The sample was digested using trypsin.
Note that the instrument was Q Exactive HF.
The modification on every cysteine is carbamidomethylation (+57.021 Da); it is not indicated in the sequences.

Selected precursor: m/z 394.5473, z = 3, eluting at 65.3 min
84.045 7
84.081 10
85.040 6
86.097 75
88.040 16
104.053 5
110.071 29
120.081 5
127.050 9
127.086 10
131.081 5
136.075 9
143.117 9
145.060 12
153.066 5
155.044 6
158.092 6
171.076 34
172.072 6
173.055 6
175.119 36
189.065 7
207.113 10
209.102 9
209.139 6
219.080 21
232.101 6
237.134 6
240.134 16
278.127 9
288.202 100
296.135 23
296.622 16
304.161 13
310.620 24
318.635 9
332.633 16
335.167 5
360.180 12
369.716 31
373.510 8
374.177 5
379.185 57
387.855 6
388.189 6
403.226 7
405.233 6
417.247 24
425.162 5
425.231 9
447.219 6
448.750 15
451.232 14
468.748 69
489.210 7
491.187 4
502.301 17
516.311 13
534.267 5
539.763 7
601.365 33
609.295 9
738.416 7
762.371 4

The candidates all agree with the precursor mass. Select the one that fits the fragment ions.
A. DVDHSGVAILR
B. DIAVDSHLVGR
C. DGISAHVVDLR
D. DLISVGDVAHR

C fits best. For the b and y ions, the match counts are 2 for A, 1 for B, 10 for C and 1 for D.

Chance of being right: 0.99
Fragment ions: 175.119 = y1, 288.202 = y2, 403.226 = y3, 502.301 = y4, 601.365 = y5, 738.416 = y6, 369.716 = y6^2, 405.233 = y7^2, 448.750 = y8^2, 173.055 = b2, 158.092 = y1-NH3, 155.044 = b2-H2O, 88.040 = a1, 145.060 = a2, 209.102 = int AH, 209.139 = int HV-CO, 237.134 = int HV, 278.127 = int SAH-H2O, 296.135 = int SAH, 451.232 = int HVVD, 86.097 = Imm-L/I, 110.071 = Imm-H